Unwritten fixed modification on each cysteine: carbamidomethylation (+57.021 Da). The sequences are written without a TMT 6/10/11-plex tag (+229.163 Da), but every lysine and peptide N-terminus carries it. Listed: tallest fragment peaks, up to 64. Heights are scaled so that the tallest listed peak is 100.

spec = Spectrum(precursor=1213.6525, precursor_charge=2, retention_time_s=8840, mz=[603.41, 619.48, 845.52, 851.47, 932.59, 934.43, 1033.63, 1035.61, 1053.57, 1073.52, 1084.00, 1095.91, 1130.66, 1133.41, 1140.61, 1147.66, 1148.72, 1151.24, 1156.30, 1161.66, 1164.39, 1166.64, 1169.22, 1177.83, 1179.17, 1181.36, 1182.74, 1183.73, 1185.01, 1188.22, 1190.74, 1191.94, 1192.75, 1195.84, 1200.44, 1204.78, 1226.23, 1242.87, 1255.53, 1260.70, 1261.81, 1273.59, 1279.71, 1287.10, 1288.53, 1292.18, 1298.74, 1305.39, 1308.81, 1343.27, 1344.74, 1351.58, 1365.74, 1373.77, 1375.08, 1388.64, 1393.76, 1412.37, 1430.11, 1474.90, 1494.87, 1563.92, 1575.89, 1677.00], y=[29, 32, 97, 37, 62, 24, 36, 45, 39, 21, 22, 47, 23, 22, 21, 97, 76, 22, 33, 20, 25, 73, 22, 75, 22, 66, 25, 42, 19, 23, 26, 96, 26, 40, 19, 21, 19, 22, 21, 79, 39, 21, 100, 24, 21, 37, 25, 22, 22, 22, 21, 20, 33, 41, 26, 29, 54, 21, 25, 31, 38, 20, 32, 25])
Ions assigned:
- 603.41: b3
- 619.48: y3
- 845.52: y5
- 851.47: b5
- 932.59: y6
- 934.43: b6-H2O
- 1033.63: y7
- 1035.61: b7-H2O
- 1053.57: b7
- 1130.66: y8-NH3
- 1147.66: y8
- 1148.72: y8 iso1
- 1166.64: b8
- 1204.78: prec-H2O^2
- 1260.70: y9
- 1261.81: y9 iso1
- 1279.71: b9
- 1373.77: y10
- 1393.76: b10
- 1474.90: y11
- 1494.87: b11
- 1563.92: b12-H2O
- 1575.89: y12
- 1677.00: y13
Match: IMEFTTTLLNTSPEGWK
Confidence: 99%
Modified residues: only the fixed ones; Chemical formula: C105[13C]8H178N22[15N]2O32S; Precursor mass error: -2.6 ppm; Backbone bonds with an ion: 11 of 16; Species: Homo sapiens; Precursor neutral mass: 2425.290 Da; Residues the ladder does not order: I1-E3, P13-E14, G15-K17

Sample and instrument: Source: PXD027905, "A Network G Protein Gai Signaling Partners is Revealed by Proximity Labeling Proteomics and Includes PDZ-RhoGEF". The sample originates from Homo sapiens. Protease for the digest: trypsin. Instrument and fragmentation method: Orbitrap Fusion, CID. The fragment scans are low resolution (about ±0.5 m/z).